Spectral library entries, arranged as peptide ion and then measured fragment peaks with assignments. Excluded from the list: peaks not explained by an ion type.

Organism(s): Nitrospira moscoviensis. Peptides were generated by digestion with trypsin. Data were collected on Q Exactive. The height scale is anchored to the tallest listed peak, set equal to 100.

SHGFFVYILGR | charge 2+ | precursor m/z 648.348
110.071	32	imm H
120.081	43	imm F
136.075	11	imm Y
158.091	4	y1-NH3
167.092	15	internal HG-CO
171.112	5	internal LG
175.118	19	y1
195.087	16	internal HG
197.103	23	a2
207.086	7	b2-H2O
225.097	100	b2
232.140	9	y2
264.107	5	b3-H2O
277.154	4	internal YI
282.118	31	b3
345.222	10	y3
352.164	7	internal GFF
429.184	4	b4
604.830	5	y10^2
621.366	13	y5
720.430	13	y6
867.502	23	y7
1014.558	20	y8
1071.589	65	y9
Match confidence: high, 99%

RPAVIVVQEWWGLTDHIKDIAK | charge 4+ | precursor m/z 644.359
185.127	8	internal IA
200.139	10	y2-H2O
213.158	12	internal VI
218.149	24	y2
228.133	15	internal VQ
240.096	10	internal QE-H2O
258.107	28	internal QE
318.712	11	b6^2
331.233	15	y3
357.177	9	internal VQE
396.271	12	a4
424.266	27	b4
509.357	16	a5
511.783	12	y9-H2O^2
537.349	67	b5
574.356	18	y5
605.842	26	y11^2
608.423	27	a6
636.417	100	b6
698.880	19	y12^2
707.496	25	a7
735.490	24	b7
824.494	14	y7
911.957	13	y15-NH3^2
964.590	18	a9
992.585	27	b9
1040.578	15	y9
1210.664	13	y11
1211.660	16	y11 M+1
Match confidence: high, 99%

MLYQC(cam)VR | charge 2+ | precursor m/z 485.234
72.081	21	imm V
84.045	14	imm Q-NH3
86.097	100	imm L/I
104.053	44	imm M
136.075	31	imm Y
175.118	50	y1
217.136	68	a2
434.213	15	y3
562.274	16	y4
725.334	51	y5
838.421	12	y6
Match confidence: high, 99%